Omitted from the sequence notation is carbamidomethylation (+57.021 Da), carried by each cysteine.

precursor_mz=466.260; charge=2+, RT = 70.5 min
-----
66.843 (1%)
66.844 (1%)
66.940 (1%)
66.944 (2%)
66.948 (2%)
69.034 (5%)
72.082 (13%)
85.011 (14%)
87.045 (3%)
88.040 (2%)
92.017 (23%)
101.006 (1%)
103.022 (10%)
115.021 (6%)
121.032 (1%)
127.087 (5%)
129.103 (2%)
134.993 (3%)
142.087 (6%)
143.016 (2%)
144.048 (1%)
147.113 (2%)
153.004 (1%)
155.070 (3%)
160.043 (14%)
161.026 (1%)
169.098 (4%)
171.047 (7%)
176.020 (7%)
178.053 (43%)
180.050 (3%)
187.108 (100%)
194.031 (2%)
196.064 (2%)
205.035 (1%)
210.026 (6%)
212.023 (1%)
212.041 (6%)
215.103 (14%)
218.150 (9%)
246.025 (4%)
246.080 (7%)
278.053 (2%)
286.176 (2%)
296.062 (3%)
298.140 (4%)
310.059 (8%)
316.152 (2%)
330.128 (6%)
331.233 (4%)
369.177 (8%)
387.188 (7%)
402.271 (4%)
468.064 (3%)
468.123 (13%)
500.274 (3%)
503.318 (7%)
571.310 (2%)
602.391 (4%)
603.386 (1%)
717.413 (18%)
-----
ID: DVDVTALAK
Posterior probability: 0.99
Calculated mass: 930.5022 Da | Explained intensity: 45% | Cleavages seen: 7 of 8
Ion assignments: 147.113 -> y1 +K, 218.150 -> y2 +A, 331.233 -> y3 +L, 402.271 -> y4 +A, 503.318 -> y5 +T, 602.391 -> y6 +V, 717.413 -> y7 +D, 215.103 -> b2 +DV, 330.128 -> b3 +D, 129.103 -> y1-H2O, 88.040 -> a1, 187.108 -> a2, 286.176 -> internal TAL, 298.140 -> internal DVT-H2O, 316.152 -> internal DVT, 387.188 -> internal DVTA, 72.082 -> imm. V

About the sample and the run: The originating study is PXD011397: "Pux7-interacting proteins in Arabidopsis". Sample: Arabidopsis thaliana. Sample details: material: seedlings; medium: liquid GM medium; extract: GFP-Trap pull-down eluate. The digest was prepared with trypsin. Acquisition details: instrument Q Exactive, fragmentation HCD.